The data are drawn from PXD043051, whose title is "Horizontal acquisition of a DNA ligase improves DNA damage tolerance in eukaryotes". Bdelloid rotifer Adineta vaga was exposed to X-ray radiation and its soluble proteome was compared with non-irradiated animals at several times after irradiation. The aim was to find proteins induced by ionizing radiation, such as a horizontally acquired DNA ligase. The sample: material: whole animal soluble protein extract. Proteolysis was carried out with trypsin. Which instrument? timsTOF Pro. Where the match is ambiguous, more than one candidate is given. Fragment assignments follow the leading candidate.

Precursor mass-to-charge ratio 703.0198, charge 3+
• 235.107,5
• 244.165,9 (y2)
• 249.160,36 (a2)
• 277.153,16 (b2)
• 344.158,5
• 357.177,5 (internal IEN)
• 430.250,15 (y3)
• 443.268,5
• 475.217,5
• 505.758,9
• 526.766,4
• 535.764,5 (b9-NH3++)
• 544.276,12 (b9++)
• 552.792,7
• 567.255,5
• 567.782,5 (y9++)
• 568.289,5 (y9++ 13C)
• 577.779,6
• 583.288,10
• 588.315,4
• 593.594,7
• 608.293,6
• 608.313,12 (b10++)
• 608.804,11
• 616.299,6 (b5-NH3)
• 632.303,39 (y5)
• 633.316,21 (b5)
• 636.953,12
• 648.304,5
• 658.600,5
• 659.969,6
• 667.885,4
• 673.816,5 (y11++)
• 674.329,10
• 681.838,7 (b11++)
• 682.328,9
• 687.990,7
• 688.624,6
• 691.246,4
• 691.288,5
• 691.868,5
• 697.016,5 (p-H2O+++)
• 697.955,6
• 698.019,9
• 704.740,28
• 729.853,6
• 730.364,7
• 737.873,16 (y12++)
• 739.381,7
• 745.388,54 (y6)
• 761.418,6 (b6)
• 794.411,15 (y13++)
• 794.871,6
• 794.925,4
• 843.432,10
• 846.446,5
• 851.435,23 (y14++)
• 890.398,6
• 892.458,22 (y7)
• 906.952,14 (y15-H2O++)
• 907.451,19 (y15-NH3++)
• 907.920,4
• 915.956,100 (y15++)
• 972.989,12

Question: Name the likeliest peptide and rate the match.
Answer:
1) YIENLKPDNQFISDWPK, very high